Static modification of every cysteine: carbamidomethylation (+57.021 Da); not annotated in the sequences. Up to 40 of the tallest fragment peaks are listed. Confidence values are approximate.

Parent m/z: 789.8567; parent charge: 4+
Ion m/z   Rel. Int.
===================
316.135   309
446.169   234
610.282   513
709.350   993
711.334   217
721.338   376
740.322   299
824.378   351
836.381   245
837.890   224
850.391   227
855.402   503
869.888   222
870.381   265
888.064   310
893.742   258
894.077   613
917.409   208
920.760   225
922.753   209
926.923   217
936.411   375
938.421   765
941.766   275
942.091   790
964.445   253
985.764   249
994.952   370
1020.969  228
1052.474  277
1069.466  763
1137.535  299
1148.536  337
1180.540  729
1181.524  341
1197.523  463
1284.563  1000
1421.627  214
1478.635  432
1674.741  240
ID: TTMGSDGFSGLNHIM(ox)IGHSQMNDVCFQR 0.99
Chemical formula: C130H202N40O44S4 | Calculated mass: 3155.3681 Da | Backbone bonds with an ion: 17 of 27 | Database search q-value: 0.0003 | Protein match: Nucleoprotein (NP, A0A6G9JWQ2) | Location: 184-211
Fragment matches:
316.135 b3-H2O
610.282 y4
709.350 y5
740.322 b21 3+
824.378 y6
836.381 y21 3+
837.890 y14-CH4SO 2+
855.402 y22 3+
869.888 y14 2+
893.742 y23 3+
894.077 y23 3+ isotope
917.409 y15-H2O 2+
922.753 y24 3+
938.421 y7
941.766 y25 3+
994.952 y16 2+
1069.466 y8
1180.540 y20 2+
1197.523 y9
1284.563 y10
1421.627 y11
1478.635 y12

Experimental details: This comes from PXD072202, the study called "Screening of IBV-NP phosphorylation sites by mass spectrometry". Organisms in this study: Influenza B virus and Influenza B virus (B/Yamanashi/61/2008). The sample: strain: B/Yamanashi/61/2008; extract: in-gel tryptic digest. Proteins were subjected to digestion with trypsin. The instrument was Q Exactive.